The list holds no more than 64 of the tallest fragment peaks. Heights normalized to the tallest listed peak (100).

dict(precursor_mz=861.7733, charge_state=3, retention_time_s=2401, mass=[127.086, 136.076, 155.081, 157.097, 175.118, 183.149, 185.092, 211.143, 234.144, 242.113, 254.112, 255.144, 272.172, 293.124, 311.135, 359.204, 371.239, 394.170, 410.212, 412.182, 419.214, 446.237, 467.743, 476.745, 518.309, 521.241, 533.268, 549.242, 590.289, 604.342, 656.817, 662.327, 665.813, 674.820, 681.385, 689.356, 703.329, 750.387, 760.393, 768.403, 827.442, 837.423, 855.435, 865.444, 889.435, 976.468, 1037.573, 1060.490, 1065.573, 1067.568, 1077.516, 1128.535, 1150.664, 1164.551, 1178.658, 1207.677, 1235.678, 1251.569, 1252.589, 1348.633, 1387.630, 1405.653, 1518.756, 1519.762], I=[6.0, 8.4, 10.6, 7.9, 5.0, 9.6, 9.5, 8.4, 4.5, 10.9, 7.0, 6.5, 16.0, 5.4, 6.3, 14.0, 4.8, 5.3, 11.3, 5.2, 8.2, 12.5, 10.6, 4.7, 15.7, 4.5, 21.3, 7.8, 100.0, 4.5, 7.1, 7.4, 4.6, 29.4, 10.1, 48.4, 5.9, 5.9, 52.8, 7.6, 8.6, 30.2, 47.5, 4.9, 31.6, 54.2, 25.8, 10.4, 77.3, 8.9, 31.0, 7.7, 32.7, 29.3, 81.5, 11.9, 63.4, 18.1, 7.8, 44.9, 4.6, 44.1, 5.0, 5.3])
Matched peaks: 590.29 -> y6, 1178.66 -> b10, 1065.57 -> b9, 1235.68 -> b11, 976.47 -> y10, 760.39 -> y8, 689.36 -> y7, 855.44 -> b7, 1348.63 -> y14, 1405.65 -> y15, 1150.66 -> a10, 889.44 -> y9, 1077.52 -> y11, 837.42 -> b7-H2O, 674.82 -> y14++, 1164.55 -> y12, 1037.57 -> a9, 533.27 -> y5, 1251.57 -> y13, 272.17 -> y2, 518.31 -> b4, 359.20 -> y3, 446.24 -> y4, 1207.68 -> a11, 242.11 -> internal GPS, 155.08 -> internal GP, 467.74 -> b8-H2O++, 1060.49 -> y11-NH3, 183.15 -> internal PL-CO, 185.09 -> internal SP, 827.44 -> a7, 211.14 -> internal PL, 136.08 -> immonium Y, 419.21 -> b7-H2O++, 157.10 -> internal VG, 768.40 -> b6, 255.14 -> y2-NH3, 127.09 -> internal GP-CO, 750.39 -> b6-H2O, 703.33 -> y15++, 175.12 -> y1, 371.24 -> b3, 476.75 -> b8++, 1387.63 -> y15-H2O, 665.81 -> y14-H2O++
Peptide: RTLFYSSPLLGPSSTSEAVGSSSPR
Estimated confidence: secure
Chemical formula: C112H179N31O39
Theoretical neutral mass: 2582.2976 Da
Error: +0.2 ppm
Bonds covered: 21 of 24
Neutral mass: 2582.298 Da
Residues the ladder does not order: R1-L3, Y5-S6

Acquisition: The sample: run type: standard. Frag. method: HCD. Origin: chemical peptide synthesis.